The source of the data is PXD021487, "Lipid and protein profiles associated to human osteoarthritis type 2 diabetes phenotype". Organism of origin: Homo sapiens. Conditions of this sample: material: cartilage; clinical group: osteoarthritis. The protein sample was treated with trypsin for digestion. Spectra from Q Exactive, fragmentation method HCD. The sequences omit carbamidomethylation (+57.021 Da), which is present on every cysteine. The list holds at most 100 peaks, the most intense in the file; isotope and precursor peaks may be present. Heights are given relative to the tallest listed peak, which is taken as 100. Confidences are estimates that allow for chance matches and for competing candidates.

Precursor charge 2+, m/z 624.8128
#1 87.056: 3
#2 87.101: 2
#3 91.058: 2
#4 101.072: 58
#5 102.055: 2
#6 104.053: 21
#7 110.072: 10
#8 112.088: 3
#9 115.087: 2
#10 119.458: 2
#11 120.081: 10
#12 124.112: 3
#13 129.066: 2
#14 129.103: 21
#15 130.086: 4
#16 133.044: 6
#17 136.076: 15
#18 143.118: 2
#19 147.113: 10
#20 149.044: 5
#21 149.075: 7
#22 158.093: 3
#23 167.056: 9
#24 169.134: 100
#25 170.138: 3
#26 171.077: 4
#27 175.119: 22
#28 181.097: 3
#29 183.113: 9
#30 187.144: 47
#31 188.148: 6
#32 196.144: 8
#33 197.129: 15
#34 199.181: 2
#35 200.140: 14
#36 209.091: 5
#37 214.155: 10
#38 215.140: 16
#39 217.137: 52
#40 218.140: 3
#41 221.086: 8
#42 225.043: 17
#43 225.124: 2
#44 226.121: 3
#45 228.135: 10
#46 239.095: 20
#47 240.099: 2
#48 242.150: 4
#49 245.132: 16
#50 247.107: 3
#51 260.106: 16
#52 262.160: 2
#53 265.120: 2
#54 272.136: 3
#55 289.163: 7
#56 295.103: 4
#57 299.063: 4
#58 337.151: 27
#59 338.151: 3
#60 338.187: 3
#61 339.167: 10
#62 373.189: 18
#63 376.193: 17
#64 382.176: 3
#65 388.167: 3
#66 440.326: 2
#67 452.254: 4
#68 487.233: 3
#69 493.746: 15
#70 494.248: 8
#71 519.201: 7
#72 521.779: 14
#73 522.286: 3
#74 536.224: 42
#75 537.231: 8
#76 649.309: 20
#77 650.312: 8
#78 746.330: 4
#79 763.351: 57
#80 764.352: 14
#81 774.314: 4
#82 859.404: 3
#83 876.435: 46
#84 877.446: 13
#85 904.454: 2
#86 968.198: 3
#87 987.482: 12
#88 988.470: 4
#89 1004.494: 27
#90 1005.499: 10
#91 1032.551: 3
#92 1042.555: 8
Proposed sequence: LMQLNLCSNR - 0.99
Modified residues: only the fixed ones | Elemental formula: C50H89N17O16S2 | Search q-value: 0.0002 | Species: Homo sapiens | Measured neutral mass: 1247.611 Da | Order not shown by the fragments: L1-M2
Peak assignments: {"87.056": "imm. N", "101.072": "imm. Q", "104.053": "imm. M", "112.088": "imm. R-17", "133.044": "imm. C(cam)", "158.093": "y1-17", "175.119": "y1", "217.137": "a2", "218.140": "a2 M+1", "245.132": "b2", "272.136": "y2-17", "289.163": "y2", "373.189": "b3", "376.193": "y3", "382.176": "y6^2", "388.167": "int NLC", "487.233": "int MQLN", "493.746": "y8-18^2", "494.248": "y8-18^2 M+1", "519.201": "y4-17", "536.224": "y4", "537.231": "y4 M+1", "649.309": "y5", "650.312": "y5 M+1", "746.330": "y6-17", "763.351": "y6", "764.352": "y6 M+1", "859.404": "y7-17", "876.435": "y7", "877.446": "y7 M+1", "1004.494": "y8", "1005.499": "y8 M+1"}